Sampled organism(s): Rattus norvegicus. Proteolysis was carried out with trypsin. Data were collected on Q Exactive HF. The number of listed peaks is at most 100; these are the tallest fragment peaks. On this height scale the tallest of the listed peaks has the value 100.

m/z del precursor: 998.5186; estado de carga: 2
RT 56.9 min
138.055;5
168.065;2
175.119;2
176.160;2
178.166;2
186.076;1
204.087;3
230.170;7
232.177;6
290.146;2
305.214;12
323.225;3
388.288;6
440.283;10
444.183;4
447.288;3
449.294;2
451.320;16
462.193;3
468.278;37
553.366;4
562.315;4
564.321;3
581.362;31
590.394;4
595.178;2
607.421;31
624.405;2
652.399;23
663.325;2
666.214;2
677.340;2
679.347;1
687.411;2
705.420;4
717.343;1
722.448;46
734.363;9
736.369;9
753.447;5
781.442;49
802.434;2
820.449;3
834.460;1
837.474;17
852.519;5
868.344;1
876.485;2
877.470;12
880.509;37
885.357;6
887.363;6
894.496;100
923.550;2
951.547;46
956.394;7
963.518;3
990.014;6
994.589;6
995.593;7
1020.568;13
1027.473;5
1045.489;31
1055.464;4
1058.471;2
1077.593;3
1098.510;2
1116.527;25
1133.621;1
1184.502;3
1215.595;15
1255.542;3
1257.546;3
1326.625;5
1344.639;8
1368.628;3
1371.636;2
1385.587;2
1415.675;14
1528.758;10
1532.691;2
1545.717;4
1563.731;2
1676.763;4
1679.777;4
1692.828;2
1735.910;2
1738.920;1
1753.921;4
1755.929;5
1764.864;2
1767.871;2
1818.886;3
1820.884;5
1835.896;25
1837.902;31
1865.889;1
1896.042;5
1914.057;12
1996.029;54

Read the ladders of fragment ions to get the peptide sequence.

Neutral precursor mass: 1995.023 Da, from m/z 998.5186 at charge 2+.

Starting from water plus a proton (19.018), the y series reads from the C-terminus:
y1 451.320: +432.302 = K(+304.21)
y2 607.421: +156.101 = R
y3 722.448: +115.027 = D
y4 837.474: +115.026 = D
y5 894.496: +57.022 = G
y6 1045.489: +150.993 = C(+47.98)
y7 1116.527: +71.038 = A
y8 1215.595: +99.068 = V
y9 1344.639: +129.044 = E
y10 1415.675: +71.036 = A
y11 1528.758: +113.083 = L/I
From the last y ion to the intact peptide (MH+): 467.27 = Y with the terminal +304.21

We read the b series from the N-terminus, starting from a proton (1.007):
b1 468.278: +467.271 = Y with the terminal +304.21
b2 581.362: +113.084 = L/I
b3 652.399: +71.037 = A
b4 781.442: +129.043 = E
b5 880.509: +99.067 = V
b6 951.547: +71.038 = A
b? 1545.717: +594.170 = a stretch that the mass alone does not identify
Last b ion to MH+ minus water: 432.30 = K(+304.21)

The match is [TMTpro]-YLAEVAC[Trioxidation]GDDRK[TMTpro] (calculated mass 1995.023 Da). The mass differences alone cannot distinguish L from I.

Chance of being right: 0.90
Peak annotations:
tag ion: 305.214
a1+: 440.283
int GDDR: 444.183
y1+: 451.320
b1+: 468.278
a2+: 553.366
b2+: 581.362
y2-NH3+: 590.394
y2+: 607.421
a3+: 624.405
b3+: 652.399
y3-NH3+: 705.420
y3+: 722.448
a4+: 753.447
b4+: 781.442
y4-NH3+: 820.449
y4+: 837.474
a5+: 852.519
y5-H2O+: 876.485
y5-NH3+: 877.470
b5+: 880.509
y5+: 894.496
a6+: 923.550
b6+: 951.547
y6-H2O+: 1027.473
y6+: 1045.489
y7-H2O+: 1098.510
y7+: 1116.527
y8+: 1215.595
y9-H2O+: 1326.625
y9+: 1344.639
y10+: 1415.675
y11+: 1528.758
b11+: 1545.717
prec+: 1996.029